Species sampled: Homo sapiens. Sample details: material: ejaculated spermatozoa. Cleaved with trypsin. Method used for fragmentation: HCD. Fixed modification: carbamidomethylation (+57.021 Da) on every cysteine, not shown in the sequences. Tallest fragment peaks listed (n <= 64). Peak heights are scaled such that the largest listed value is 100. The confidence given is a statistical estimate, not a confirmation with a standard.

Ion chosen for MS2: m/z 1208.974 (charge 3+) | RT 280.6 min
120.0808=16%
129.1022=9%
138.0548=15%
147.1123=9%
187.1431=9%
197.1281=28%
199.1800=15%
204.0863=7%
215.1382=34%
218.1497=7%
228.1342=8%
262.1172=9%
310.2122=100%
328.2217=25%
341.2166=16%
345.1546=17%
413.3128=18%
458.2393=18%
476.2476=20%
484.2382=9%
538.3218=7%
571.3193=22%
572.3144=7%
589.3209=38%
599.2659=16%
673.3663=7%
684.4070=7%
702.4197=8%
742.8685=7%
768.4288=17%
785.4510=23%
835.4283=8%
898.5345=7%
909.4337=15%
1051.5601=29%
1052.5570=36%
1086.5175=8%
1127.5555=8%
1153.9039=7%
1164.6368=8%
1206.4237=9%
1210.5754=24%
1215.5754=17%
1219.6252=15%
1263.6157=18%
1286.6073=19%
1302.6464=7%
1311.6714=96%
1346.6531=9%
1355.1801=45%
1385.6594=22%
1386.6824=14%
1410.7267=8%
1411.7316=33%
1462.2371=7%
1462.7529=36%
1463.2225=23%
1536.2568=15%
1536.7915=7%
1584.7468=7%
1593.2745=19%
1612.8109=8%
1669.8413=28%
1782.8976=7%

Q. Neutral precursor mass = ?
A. 3623.900 Da, where the mass equals 3 times (m/z − 1.00728).

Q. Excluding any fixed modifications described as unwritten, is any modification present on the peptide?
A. Negative.

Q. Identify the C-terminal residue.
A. Lysine (K)

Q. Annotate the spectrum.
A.
mz,ion
120.0808,immonium F
129.1022,y1-H2O
147.1123,y1
187.1431,a2
197.1281,b2-H2O
215.1382,b2
218.1497,y2
228.1342,internal-IN
262.1172,internal-NF
310.2122,b3-H2O
328.2217,b3
341.2166,internal-LIN
476.2476,internal-INFT
484.2382,internal-PSGLE
538.3218,b5-NH3
571.3193,y5-H2O
589.3209,y5
599.2659,internal-PSGLED
684.4070,b6-H2O
702.4197,b6
742.8685,y13(2+)
785.4510,b7-H2O
835.4283,y15(2+)
898.5345,b8-H2O
1215.5754,y10
1219.6252,y22(2+)
1286.6073,y11
1302.6464,y24-H2O(2+)
1311.6714,y24(2+)
1346.6531,y25-NH3(2+)
1355.1801,y25(2+)
1411.7316,y26(2+)
1462.2371,y27(2+)
1612.8109,y14
1669.8413,y15
1782.8976,y16

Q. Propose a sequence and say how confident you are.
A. LTLINFTLSPSGLEDQLLGQVVAEERPDLEEAK, probability 0.99

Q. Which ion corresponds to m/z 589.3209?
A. That's y5 at m/z 589.3209, in other words the last 5 residues (LEEAK), charge 1+.

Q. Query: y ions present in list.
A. y1, y2, y5, y10, y11, y13, y14, y15, y16, y22, y24, y25, y26 and y27.

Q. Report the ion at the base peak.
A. m/z 310.2122, ion b3-H2O, the first 3 residues (LTL), charge 1+ after loss of water.